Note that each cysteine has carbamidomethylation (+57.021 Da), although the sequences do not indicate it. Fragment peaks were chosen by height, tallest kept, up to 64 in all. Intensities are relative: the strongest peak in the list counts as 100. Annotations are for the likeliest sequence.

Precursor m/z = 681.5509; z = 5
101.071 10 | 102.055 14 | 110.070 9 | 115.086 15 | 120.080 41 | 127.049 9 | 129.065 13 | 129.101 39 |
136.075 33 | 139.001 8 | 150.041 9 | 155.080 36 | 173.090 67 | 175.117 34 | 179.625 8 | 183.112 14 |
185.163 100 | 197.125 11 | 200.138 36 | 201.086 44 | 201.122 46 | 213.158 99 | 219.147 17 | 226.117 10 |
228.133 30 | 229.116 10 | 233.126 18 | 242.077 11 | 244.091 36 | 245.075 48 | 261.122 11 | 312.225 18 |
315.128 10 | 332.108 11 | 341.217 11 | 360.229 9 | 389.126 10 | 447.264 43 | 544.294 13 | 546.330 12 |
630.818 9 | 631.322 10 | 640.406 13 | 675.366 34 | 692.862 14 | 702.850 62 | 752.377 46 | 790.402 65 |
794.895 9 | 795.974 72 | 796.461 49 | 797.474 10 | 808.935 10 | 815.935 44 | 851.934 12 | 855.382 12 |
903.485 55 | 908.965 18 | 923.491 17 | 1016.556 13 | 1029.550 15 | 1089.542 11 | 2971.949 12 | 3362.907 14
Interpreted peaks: y1 +R at 175.12; y3 +KG at 360.23; y4 +S at 447.26; y5 +V at 546.33; y6 +E at 675.37; y7 +D at 790.40; y8 +I at 903.49; y9 +L at 1016.56; y11^2 +DE at 630.82; y13^2 +GS at 702.85; y14^2 +V at 752.38; y15^2 +I at 808.94; b2 +VL at 213.16; b3 +V at 312.23; b14-H2O^2 at 692.86; a2 at 185.16; AG-CO internal at 101.07; AG internal at 129.07; AT-H2O internal at 155.08; AT internal at 173.09; AE internal at 201.09; DI-CO internal at 201.12; DI internal at 229.12; GAD internal at 244.09; DE internal at 245.08; AGAD internal at 315.13; SDE internal at 332.11; GSDE internal at 389.13; E immonium at 102.06; F immonium at 120.08; y11^2 iso1 at 631.32
Putative peptide: VLVFATGDRAEAATAAGADIVGSDELIDEVSKGR
Assignment confidence: fairly high
Mods: none; Chemical formula: C145H239N41O53; Calculated monoisotopic mass: 3402.7267 Da; Matched intensity: 62%; Backbone bonds with an ion: 14 of 33; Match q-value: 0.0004; Protein match: Large ribosomal subunit protein uL1 (rplA, P48950); Protein positions: 75-108; Observed mass: 3402.718 Da

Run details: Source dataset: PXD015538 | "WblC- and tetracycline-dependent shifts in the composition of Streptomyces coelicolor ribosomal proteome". Sample origin: Streptomyces coelicolor A3(2). Recorded for this sample: strain: A3(2); material: 70S ribosome fraction; genotype: wblC deletion mutant; treatment: tetracycline; dose: 0.25 µg/ml; time: 2 h. Digest: trypsin. Precursors were fragmented using HCD; instrument: Q Exactive.